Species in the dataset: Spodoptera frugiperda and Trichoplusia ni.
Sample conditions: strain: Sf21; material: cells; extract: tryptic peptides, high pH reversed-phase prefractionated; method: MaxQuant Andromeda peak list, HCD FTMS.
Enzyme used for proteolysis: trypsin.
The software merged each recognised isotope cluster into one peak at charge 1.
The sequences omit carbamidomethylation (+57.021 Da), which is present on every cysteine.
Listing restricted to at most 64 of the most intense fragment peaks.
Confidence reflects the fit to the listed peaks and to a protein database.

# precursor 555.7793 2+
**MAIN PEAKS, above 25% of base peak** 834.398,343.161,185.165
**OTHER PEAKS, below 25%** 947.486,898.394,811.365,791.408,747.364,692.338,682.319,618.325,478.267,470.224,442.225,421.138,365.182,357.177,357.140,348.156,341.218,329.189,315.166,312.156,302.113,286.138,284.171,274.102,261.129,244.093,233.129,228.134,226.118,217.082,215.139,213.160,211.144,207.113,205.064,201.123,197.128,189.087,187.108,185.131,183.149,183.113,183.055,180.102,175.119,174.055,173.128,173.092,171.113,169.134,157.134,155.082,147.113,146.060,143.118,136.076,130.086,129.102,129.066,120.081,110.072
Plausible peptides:
1. VISEGM[Oxidation]LW[Dioxidation]K (very likely)
Molecular formula: C49H79N11O16S
Monoisotopic mass: 1109.5427 Da
Mass error: +1.2 ppm
Matched intensity: 51%
Cleavages seen: 6 of 8
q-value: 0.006
Measured neutral mass: 1109.544 Da
Residues the ladder does not order: V1-I2, G5-M6
What each peak is: y1 at 147.113, y2 at 365.182, y3 at 478.267, y5 at 682.319, y6 at 811.365, y7 at 898.394, b2 at 213.160, y1-H2O at 129.102, y1-NH3 at 130.086, y2-NH3 at 348.156, y5-CH4SO at 618.325, y6-CH4SO at 747.364, y7-CH4SO at 834.398, y8-CH4SO at 947.486, a2 at 185.165, internal-SEG at 274.102, internal-SEGM[Oxidation] at 421.138